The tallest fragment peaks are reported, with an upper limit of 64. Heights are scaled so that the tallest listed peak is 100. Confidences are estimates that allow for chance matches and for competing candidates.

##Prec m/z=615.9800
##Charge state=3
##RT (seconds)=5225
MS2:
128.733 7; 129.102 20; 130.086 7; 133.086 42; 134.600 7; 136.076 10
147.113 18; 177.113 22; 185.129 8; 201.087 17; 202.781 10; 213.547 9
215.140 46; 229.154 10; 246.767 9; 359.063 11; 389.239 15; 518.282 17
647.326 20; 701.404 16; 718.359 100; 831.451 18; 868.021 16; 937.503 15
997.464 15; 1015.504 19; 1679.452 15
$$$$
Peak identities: y1 = 147.113; y3 = 389.239; y4 = 518.282; y5 = 647.326; y6 = 718.359; y7 = 831.451; b9 = 1015.504; y1-18 = 129.102; y1-17 = 130.086; internal LA = 185.129; internal AE = 201.087
Best candidate: SKLEELADEIAEEIEK (probable, 90%)
PTMs: none
Monoisotopic mass: 1844.9255 Da
Precursor mass error: -4.0 ppm
Intensity explained: 50%
Backbone bonds with an ion: 6 of 15
Precursor neutral mass: 1844.918 Da

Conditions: The study examines diurnal variation of the mouse fecal metaproteome. Feces were collected at several time points of the day (T1–T3) on several days (D1–D3), apparently from several mice, and analysed by shotgun proteomics. Proteins were subjected to digestion with trypsin. Measured on Q Exactive.